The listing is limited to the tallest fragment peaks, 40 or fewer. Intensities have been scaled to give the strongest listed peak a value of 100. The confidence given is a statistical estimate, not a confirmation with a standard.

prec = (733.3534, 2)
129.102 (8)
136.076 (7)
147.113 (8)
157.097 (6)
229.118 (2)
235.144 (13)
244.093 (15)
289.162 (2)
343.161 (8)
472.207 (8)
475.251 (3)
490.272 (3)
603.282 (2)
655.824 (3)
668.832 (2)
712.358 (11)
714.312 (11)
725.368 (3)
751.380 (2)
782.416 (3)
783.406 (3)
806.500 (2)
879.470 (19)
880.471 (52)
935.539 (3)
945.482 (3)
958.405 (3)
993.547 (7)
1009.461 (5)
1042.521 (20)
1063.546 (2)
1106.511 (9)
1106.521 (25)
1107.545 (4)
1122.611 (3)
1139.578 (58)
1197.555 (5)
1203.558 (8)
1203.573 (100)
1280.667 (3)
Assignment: YVPPEEFNPM(+15.99)VK
Estimated probability: 0.99
Chemical formula: C68H100N14O20S | Calculated mass: 1464.6959 Da | Intensity explained: 57% | Bonds covered: 6 of 11 | Protein: Large ribosomal subunit protein uL3m (LOC113493294, A0A7E5VFE7) | Location: 128-139 | Organism: Trichoplusia ni | Residues the ladder does not order: Y1-V2, F7-N8, P9-V11
Ion assignments:
129.102 y1-H2O
136.076 Imm-Y
147.113 y1
235.144 a2
490.272 y4
714.312 internal-PPEEFN
751.380 y6
1009.461 y8
1042.521 y9-CH4SO
1106.521 y9
1139.578 y10-CH4SO
1203.573 y10

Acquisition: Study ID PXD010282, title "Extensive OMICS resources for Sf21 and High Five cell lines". The study covers Spodoptera frugiperda and Trichoplusia ni. Peptides were generated by digestion with trypsin. Note that fragments of known charge are reported as if singly charged.